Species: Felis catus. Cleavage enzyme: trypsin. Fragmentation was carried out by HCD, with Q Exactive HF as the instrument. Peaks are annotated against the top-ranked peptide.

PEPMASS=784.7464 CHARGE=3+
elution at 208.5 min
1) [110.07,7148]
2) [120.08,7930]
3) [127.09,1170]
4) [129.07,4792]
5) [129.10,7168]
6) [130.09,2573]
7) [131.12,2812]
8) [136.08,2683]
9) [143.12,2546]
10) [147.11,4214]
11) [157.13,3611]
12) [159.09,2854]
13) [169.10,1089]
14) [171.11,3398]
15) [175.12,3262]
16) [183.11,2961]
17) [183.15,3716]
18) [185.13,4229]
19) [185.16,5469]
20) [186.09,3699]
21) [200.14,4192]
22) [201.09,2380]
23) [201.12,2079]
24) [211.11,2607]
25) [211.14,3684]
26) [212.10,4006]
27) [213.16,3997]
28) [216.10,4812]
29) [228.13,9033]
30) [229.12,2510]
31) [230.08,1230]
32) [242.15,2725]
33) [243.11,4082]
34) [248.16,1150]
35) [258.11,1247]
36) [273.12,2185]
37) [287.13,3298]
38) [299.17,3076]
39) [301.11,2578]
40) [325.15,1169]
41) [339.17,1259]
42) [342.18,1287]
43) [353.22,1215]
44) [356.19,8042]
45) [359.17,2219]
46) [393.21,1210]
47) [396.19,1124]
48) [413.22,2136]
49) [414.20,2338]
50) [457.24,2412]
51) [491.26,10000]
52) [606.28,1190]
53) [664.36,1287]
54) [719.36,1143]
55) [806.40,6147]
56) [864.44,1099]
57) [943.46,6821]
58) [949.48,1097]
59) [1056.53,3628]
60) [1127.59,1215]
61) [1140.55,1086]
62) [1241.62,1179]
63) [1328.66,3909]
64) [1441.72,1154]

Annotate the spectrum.
175.12 = y1, 491.26 = y5, 606.28 = y6, 719.36 = y7, 806.40 = y8, 943.46 = y9, 1056.53 = y10, 1127.59 = y11, 1241.62 = y12, 1328.66 = y13, 1441.72 = y14, 864.44 = y17^2, 949.48 = y19^2, 228.13 = b2, 356.19 = b3, 211.11 = b2-NH3, 339.17 = b3-NH3, 200.14 = a2, 273.12 = internal-SNA, 287.13 = internal-SQA, 299.17 = internal-QVA, 342.18 = internal-NQV, 110.07 = imm. H

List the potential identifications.
LNQVAVSQALSNALHSLDGATSR, 0.99

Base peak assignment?
Ion: y5. m/z: 491.26. Corresponds to the last 5 residues (GATSR), charge 1+.

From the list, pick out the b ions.
b2 and b3.

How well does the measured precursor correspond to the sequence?
From the calculated m/z, 784.7471, an error of -0.8 ppm follows.